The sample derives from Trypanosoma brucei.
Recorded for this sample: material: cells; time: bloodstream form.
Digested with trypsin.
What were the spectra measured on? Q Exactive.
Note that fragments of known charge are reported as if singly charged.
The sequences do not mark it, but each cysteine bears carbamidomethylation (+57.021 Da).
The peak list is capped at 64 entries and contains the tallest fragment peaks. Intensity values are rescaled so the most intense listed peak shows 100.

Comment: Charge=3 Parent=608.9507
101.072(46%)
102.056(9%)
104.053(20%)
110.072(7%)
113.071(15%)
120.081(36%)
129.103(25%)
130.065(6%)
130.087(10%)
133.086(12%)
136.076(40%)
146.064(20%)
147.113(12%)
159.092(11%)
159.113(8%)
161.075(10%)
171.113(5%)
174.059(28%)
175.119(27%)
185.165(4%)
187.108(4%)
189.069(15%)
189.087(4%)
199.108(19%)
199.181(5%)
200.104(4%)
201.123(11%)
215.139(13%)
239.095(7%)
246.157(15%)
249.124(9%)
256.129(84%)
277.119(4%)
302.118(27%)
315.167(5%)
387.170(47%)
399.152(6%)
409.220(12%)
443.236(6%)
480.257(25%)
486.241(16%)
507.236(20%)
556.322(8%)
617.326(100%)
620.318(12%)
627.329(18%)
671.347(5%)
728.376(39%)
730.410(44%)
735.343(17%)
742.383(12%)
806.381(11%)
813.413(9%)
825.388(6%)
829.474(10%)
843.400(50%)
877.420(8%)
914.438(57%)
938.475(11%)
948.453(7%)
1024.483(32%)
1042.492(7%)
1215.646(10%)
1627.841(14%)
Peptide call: GMLTNVCTAAADINM[Oxidation]AR
Confidence in the match: probable
PTMs: oxidation on M15
Molecular formula: C72H125N23O26S3
Calculated mass: 1823.8328 Da
Mass error: -1.4 ppm
Source protein: Glycerol-3-phosphate dehydrogenase [NAD(+)], glycosomal (GPD, P90593)
Protein positions: 156-172
Observed mass: 1823.830 Da
Annotated peaks:
imm. M 104.053
a2 161.075
y1 175.119
b2 189.069
y2 246.157
y4-64 443.236
y4 507.236
y5-64 556.322
y5 620.318
y6-64 671.347
y6 735.343
y7-64 742.383
y7 806.381
y8 877.420
y9 948.453